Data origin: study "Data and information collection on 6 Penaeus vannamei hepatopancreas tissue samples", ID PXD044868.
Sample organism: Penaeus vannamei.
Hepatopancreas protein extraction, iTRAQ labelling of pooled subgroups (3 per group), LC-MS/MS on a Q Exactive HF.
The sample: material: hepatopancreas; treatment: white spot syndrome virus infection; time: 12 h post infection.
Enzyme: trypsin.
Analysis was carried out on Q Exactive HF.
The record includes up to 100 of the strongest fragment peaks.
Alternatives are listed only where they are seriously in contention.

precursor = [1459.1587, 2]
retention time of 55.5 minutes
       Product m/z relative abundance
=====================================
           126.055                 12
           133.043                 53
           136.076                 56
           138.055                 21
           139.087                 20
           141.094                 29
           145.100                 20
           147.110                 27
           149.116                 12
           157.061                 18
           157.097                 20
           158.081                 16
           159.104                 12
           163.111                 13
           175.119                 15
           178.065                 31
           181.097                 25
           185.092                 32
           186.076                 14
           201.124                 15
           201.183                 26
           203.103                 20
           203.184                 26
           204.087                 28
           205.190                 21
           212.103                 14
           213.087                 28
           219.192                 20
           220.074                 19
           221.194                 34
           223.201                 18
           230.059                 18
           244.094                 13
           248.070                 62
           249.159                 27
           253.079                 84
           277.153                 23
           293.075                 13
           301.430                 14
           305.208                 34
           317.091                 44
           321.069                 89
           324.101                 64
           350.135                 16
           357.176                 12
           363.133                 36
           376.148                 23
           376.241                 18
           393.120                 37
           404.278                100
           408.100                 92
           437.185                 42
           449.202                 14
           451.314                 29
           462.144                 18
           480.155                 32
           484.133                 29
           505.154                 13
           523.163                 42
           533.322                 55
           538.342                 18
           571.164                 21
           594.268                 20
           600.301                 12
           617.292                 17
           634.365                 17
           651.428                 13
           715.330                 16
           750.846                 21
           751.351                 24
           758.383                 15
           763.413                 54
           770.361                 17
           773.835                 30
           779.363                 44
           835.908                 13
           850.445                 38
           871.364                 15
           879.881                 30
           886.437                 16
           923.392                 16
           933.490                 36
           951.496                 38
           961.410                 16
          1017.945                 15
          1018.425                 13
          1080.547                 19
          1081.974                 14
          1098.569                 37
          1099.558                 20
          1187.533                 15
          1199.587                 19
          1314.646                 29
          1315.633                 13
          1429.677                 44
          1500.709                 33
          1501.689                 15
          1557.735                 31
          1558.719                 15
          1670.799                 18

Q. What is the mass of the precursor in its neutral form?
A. M = (m/z − 1.00728) × 2 = 2916.303 Da.

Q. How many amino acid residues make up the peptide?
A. 23 amino acid residues.

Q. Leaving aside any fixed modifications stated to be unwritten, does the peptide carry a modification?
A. Yes: an iTRAQ 8-plex tag on the N-terminus, carbamidomethylation on C20 and carbamidomethylation on C21.

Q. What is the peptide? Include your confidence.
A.
* [+304.2054]-VETESTFTDDAGLSDFVLYC[+57.0215]C[+57.0215]SP (99%)

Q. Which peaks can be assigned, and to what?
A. {"404.278": "b1", "408.100": "internal C[+57.0215]C[+57.0215]S", "136.076": "imm(Y)", "533.322": "b2", "763.413": "b4", "133.043": "imm(C(cam))", "1429.677": "b10", "437.185": "internal LYC[+57.0215]", "523.163": "y4", "850.445": "b5", "951.496": "b6", "1098.569": "b7", "933.490": "b6-H2O", "363.133": "y3", "1500.709": "b11", "185.092": "y2-H2O", "1557.735": "b12", "1314.646": "b9", "484.133": "internal YC[+57.0215]C[+57.0215]", "571.164": "internal YC[+57.0215]C[+57.0215]S", "203.103": "y2", "1080.547": "b7-H2O", "1199.587": "b8", "1670.799": "b13", "634.365": "b3", "350.135": "internal SDF", "449.202": "internal SDFV", "244.094": "internal DAG", "505.154": "y4-H2O", "357.176": "internal DAGL"}